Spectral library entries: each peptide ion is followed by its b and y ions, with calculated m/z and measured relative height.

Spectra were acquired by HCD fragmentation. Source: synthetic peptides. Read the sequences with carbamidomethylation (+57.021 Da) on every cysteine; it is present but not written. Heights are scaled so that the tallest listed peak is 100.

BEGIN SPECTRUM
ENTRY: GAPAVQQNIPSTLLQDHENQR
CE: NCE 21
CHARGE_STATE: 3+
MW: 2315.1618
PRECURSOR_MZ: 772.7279
# m/e;RA;Annotation
129.0659;2;b2
175.1190;1;y1
226.1186;7;b3
297.1557;29;b4
342.1646;3;y5 2+
396.2242;58;b5
417.2205;2;y3
520.2494;2;y8 2+
524.2827;17;b6
546.2631;2;y4
576.7914;1;y9 2+
652.3413;10;b7
683.3220;2;y5
719.3577;63;y12 2+
766.3842;5;b8
775.8997;21;y13 2+
798.3489;3;y6
832.9212;41;y14 2+
879.4683;11;b9
896.9504;55;y15 2+
926.4075;2;y7
950.4816;2;b18 2+
960.9797;100;y16 2+
1010.5140;32;y17 2+
1039.4916;2;y8
1046.0325;13;y18 2+
1094.5588;4;y19 2+
1437.7081;4;y12
END SPECTRUM

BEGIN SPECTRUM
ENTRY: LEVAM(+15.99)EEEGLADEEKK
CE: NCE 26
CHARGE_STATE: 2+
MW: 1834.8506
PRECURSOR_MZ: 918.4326
# m/e;RA;Annotation
147.1128;4;y1
243.1339;58;b2
275.2078;23;y2
342.2024;26;b3
404.2504;7;y3
413.2395;18;b4
533.2930;27;y4
560.2748;6;b5
648.3199;23;y5
689.3174;15;b6
712.3165;18;y12 2+
719.3570;33;y6
747.8351;50;y13 2+
797.3693;100;y14 2+
818.3600;18;b7
861.8906;13;y15 2+
889.4625;43;y8
947.4026;17;b8
1018.5051;34;y9
1117.5082;7;b10
1147.5477;32;y10
1276.5903;31;y11
1303.5723;5;b12
1423.6257;15;y12
1494.6628;20;y13
END SPECTRUM

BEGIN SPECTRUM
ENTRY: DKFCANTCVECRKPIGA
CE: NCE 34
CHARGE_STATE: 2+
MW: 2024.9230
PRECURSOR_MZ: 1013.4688
# m/e;RA;Annotation
244.1292;85;b2
357.2133;93;y4
391.1976;93;b3
551.2283;23;b4
641.4093;55;y6
801.4399;82;y7
818.3737;29;y14 2+
835.3658;25;b13 2+
891.9078;50;y15 2+
930.4825;100;y8
940.4342;40;b15 2+
955.9553;39;y16 2+
1029.5510;63;y9
1189.5817;78;y10
1290.6293;83;y11
1404.6722;65;y12
1475.7094;54;y13
END SPECTRUM

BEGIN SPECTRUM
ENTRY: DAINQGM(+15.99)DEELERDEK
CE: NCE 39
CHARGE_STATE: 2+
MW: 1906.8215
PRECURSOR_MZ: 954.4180
# m/e;RA;Annotation
147.1128;31;y1
187.0713;93;b2
276.1554;34;y2
300.1554;62;b3
391.1823;21;y3
414.1983;21;b4
547.2834;60;y4
676.3260;46;y5
789.4101;67;y6
918.4527;56;y7
1047.4952;100;y8
1162.5222;72;y9
END SPECTRUM

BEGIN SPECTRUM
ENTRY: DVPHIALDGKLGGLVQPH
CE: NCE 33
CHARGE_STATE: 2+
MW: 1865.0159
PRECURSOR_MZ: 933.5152
# m/e;RA;Annotation
156.0768;38;y1
215.1026;4;b2
253.1295;100;y2
312.1554;4;b3
381.1881;9;y3
449.2143;42;b4
480.2565;4;y4
562.2984;17;b5
633.3355;13;b6
650.3621;3;y6
707.3835;9;y7
709.4117;3;y14 2+
746.4196;6;b7
777.9412;7;y15 2+
807.4541;3;b16 2+
820.4676;6;y8
826.4676;37;y16 2+
861.4465;7;b8
876.0018;3;y17 2+
1005.5840;14;y10
1046.5629;4;b10
1120.6110;12;y11
1159.6470;5;b11
1233.6949;9;y12
1273.6899;3;b13
1304.7321;26;y13
1417.8162;9;y14
1613.9010;8;b16
END SPECTRUM